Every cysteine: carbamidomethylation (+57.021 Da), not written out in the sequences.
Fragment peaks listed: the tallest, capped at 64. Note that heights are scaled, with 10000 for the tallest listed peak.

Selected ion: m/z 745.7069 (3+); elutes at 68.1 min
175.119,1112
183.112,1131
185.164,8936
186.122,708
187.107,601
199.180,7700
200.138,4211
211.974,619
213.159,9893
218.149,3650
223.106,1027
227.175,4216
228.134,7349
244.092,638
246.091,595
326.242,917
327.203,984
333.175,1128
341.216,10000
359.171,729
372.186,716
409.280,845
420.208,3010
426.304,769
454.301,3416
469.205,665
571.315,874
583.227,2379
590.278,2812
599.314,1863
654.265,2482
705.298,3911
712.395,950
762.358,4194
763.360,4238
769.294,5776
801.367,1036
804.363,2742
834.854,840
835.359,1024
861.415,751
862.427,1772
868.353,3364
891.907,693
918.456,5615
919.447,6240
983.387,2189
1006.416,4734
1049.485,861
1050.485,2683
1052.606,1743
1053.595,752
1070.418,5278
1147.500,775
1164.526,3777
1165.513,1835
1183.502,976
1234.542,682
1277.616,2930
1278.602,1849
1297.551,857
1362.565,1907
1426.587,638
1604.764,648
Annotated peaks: b3 = 341.216, a2 = 199.180, internal LGG = 228.134, y6 = 769.294, y9 = 1070.418, y9-CH4SO = 1006.416, b2 = 227.175, y6-CH4SO = 705.298, b4 = 454.301, y7 = 868.353, y7-CH4SO = 804.363, y5 = 654.265, y4 = 583.227, y8 = 983.387, b10 = 1052.606, y1 = 175.119, y10 = 1183.502, y11 = 1297.551, a4 = 426.304, internal KEN = 372.186, y12 = 1426.587
First choice: IINLLGGKENISDVDACM[Oxidation]TR
Confidence: 99%
Lower-ranked matches: none found
Mods: oxidation on M18
Calculated mass: 2234.1035 Da
Error: -2.1 ppm
Bond coverage: 13 of 19
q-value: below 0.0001
Neutral mass: 2234.099 Da
Residues the ladder does not order: L5-K8, C17-T19

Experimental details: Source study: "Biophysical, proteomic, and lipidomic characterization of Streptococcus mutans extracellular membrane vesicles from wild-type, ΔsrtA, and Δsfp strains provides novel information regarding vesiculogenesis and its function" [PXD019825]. The sample is from Streptococcus mutans serotype C. Experimental condition: material: cytoplasmic membrane; medium: Terleckyj defined medium; genotype: srtA deletion. The protease here was trypsin. Source instrument: Q Exactive HF.